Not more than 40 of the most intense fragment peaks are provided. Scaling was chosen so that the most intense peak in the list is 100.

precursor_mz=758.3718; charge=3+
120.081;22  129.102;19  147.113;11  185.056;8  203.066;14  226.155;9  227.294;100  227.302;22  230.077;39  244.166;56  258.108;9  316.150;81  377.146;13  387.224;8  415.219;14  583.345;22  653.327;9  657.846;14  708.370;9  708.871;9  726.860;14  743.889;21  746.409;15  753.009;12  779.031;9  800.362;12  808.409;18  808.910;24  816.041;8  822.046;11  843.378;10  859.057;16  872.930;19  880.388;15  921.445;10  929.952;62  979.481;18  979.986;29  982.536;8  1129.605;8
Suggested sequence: SDLVNEEATGQFHVYPELPK, very strong
Mods: none
Calculated monoisotopic mass: 2272.1012 Da
Mass error: -3.3 ppm
Matched intensity: 65%
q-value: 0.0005
Peak identities: 316.150 b3, 929.952 y16^2, 244.166 y2, 979.986 y17^2+i, 808.910 y14^2+i, 120.081 imm. F, 583.345 y5, 743.889 y13^2, 872.930 y15^2, 129.102 y1-H2O, 808.409 y14^2, 979.481 y17^2, 746.409 y6, 203.066 b2, 657.846 y11^2, 415.219 b4, 147.113 y1, 921.445 y16-NH3^2, 708.871 y12^2+i, 708.370 y12^2, 226.155 y2-H2O, 653.327 y17^3, 387.224 a4, 185.056 b2-H2O, 1129.605 y9, 982.536 y8

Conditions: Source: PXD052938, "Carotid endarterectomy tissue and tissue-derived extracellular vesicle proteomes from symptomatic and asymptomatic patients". The specimen is from Homo sapiens. Enzyme used for proteolysis: trypsin. MS/MS on Orbitrap Exploris 480, fragmentation by HCD.